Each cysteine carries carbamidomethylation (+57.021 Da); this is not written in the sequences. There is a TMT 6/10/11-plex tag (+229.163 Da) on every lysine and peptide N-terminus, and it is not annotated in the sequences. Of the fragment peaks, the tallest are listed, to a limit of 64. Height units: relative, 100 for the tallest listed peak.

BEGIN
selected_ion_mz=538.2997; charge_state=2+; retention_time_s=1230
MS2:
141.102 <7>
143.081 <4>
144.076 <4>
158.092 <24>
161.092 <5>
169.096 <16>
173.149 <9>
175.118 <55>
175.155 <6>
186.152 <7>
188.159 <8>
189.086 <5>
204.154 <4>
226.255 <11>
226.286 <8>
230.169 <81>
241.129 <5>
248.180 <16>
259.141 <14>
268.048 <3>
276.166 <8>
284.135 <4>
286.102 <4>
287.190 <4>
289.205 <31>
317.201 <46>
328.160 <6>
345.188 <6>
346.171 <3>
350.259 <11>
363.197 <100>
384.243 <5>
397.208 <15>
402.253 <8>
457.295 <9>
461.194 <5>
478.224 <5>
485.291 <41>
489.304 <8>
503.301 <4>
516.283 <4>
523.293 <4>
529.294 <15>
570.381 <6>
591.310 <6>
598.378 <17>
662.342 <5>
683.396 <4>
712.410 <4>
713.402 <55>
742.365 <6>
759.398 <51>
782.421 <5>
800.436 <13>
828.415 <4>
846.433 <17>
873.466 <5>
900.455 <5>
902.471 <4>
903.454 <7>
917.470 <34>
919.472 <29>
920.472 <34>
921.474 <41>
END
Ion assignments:
y3 363.197
whole tag 230.169
y1 175.118
b5 713.402
y7 759.398
b1 317.201
b3 485.291
a1 289.205
y1-NH3 158.092
b4 598.378
int. PA 169.096
int. PAID 397.208
parent-H2O^2 529.294
y2-NH3 259.141
b6 800.436
a3 457.295
y2 276.166
int. PA-CO 141.102
y5 591.310
y7-NH3 742.365
a4 570.381
y3-H2O 345.188
y6 662.342
b6-H2O 782.421
int. ST 189.086
y4 478.224
int. ST-CO 161.092
y4-NH3 461.194
y3-NH3 346.171
Best hit: SPAIDSTR [99%]
Theoretical neutral mass: 1074.5872 Da
Mass error: -2.2 ppm
Bond coverage: 7 of 7
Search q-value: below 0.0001
Measured neutral mass: 1074.585 Da
Order not shown by the fragments: none

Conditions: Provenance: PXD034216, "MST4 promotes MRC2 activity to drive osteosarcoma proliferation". The sample derives from Homo sapiens. Sample details: strain: SaOS-2; material: osteosarcoma cells; tmt mix: MST4 overexpression and empty vector control, three replicates each. The proteins had been digested by trypsin. Spectra from Orbitrap Fusion, fragmentation method HCD.